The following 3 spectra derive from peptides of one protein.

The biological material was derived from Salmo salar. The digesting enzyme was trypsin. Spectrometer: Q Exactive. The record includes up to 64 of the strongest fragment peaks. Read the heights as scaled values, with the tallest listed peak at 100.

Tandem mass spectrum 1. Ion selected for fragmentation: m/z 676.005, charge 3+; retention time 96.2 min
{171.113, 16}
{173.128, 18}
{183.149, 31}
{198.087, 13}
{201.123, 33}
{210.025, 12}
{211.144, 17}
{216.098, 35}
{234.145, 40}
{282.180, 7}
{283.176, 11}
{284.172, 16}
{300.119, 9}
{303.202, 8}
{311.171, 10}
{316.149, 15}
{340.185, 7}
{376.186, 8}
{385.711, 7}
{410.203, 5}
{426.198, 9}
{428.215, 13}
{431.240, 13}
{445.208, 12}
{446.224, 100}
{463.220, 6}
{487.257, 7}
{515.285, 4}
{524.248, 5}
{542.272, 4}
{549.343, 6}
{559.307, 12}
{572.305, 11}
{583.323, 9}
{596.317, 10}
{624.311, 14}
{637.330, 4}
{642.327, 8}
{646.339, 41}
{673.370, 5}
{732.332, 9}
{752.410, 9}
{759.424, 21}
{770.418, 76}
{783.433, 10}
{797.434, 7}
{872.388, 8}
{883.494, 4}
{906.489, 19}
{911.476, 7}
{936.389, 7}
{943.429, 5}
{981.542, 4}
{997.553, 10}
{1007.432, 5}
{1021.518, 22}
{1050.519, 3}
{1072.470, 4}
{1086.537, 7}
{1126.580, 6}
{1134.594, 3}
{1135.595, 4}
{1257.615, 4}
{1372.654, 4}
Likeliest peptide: GLGQGGALDMENIPLEFHK, 99%
Fragment annotation: 284.172: y2, 431.240: y3, 673.370: y5, 770.418: y6, 385.711: y6²⁺, 883.494: y7, 997.553: y8, 1126.580: y9, 1257.615: y10, 1372.654: y11, 171.113: b2, 542.272: y4-H2O, 752.410: y6-H2O, 524.248: b7-NH3, 637.330: b8-NH3, 340.185: internal PLE, 487.257: internal PLEF, 624.311: internal PLEFH
Probably mixed in: GASLDFISLPDSK, charge 2, m/z 675.35; its peaks: 216.098: b3, 234.145: y2, 446.224: y4, 559.307: y5, 646.339: y6, 759.424: y7, 906.489: y8, 1021.518: y9

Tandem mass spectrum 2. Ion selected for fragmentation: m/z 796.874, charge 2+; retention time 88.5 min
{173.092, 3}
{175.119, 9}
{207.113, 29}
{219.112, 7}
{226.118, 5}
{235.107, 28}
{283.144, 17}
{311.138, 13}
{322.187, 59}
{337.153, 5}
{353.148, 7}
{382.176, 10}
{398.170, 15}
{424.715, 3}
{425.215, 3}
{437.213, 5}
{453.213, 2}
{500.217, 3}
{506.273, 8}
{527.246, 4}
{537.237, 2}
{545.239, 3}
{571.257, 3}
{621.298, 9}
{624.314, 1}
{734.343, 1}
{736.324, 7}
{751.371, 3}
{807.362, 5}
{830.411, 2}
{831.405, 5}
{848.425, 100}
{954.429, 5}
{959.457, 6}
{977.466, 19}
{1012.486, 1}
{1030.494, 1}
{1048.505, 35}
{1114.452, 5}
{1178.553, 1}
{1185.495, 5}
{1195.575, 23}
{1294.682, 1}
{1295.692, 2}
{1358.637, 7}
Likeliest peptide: AYYFAEPQSVDFR, 99%
Fragment annotation: 175.119: y1, 322.187: y2, 437.213: y3, 751.371: y6, 848.425: y7, 424.715: y7²⁺, 977.466: y8, 1048.505: y9, 1195.575: y10, 1358.637: y11, 235.107: b2, 398.170: b3, 545.239: b4, 734.343: y6-NH3, 830.411: y7-H2O, 831.405: y7-NH3, 959.457: y8-H2O, 1030.494: y9-H2O, 1178.553: y10-NH3, 207.113: a2, 219.112: internal FA, 226.118: internal PQ, 283.144: internal YF-CO, 311.138: internal YF, 382.176: internal YFA, 527.246: internal PQSVD

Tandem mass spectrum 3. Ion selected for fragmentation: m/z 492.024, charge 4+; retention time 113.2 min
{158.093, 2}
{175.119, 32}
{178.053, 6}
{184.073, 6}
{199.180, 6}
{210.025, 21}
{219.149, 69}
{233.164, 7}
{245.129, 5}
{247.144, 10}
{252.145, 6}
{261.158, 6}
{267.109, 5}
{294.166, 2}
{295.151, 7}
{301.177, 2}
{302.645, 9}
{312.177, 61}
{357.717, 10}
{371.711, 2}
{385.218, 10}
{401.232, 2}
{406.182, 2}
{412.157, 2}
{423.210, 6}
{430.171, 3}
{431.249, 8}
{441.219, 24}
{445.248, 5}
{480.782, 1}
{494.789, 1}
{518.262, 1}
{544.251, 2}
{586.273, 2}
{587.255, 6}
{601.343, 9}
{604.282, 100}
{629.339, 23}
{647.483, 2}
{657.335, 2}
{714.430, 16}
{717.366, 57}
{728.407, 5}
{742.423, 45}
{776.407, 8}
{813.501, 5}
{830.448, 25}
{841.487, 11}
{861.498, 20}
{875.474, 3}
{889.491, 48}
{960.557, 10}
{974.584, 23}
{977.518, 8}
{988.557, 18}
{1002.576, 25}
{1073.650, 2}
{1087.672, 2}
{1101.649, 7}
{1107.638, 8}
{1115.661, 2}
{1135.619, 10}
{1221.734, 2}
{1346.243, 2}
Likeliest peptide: FVIDRPFLFLIYEHR, 99%
Fragment annotation: 175.119: y1, 312.177: y2, 441.219: y3, 604.282: y4, 302.645: y4²⁺, 717.366: y5, 830.448: y6, 977.518: y7, 247.144: b2, 728.407: b6, 875.474: b7, 988.557: b8, 1135.619: b9, 158.093: y1-NH3, 294.166: y2-H2O, 295.151: y2-NH3, 423.210: y3-H2O, 586.273: y4-H2O, 587.255: y4-NH3, 219.149: a2, 1107.638: a9, 233.164: internal FL-CO, 245.129: internal PF, 261.158: internal FL, 267.109: internal EH, 385.218: internal IDR, 412.157: internal YEH-H2O, 430.171: internal YEH

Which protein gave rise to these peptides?
Heparin cofactor 2 (LOC106603687, A0A1S3RLE8).

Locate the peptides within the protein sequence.
GLGQGGALDMENIPLEFHK (45-63), AYYFAEPQSVDFR (256-268), FVIDRPFLFLIYEHR (483-497).

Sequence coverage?
9% (47 of 513 residues).